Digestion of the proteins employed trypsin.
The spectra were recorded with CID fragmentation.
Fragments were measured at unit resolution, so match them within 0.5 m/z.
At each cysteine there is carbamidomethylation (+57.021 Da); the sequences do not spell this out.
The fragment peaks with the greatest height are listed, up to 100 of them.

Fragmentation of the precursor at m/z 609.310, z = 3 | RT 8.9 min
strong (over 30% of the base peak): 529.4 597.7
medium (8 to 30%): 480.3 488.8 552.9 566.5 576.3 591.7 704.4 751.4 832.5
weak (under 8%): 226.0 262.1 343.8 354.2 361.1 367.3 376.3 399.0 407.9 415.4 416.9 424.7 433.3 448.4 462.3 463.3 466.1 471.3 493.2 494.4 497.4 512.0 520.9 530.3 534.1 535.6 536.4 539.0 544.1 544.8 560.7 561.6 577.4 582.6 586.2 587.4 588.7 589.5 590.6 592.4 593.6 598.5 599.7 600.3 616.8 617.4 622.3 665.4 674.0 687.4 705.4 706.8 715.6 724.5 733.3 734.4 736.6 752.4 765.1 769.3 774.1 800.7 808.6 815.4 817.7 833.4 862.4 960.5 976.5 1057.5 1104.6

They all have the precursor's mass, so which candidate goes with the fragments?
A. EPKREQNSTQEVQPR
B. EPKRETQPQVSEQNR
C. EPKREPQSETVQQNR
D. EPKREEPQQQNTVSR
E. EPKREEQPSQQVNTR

D

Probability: 99%
Labelled peaks:
m/z 262.1: y_2
m/z 361.1: y_3
m/z 462.3: y_4
m/z 463.3: y_4 iso1
m/z 488.8: b_8-H2O++
m/z 529.4: y_9++
m/z 552.9: b_9-H2O++
m/z 566.5: y_14+++
m/z 576.3: y_5
m/z 577.4: y_5 iso1
m/z 622.3: b_5-H2O
m/z 704.4: y_6
m/z 705.4: y_6 iso1
m/z 736.6: y_12++
m/z 751.4: b_6-H2O
m/z 832.5: y_7
m/z 833.4: y_7 iso1
m/z 976.5: b_8-H2O
m/z 1057.5: y_9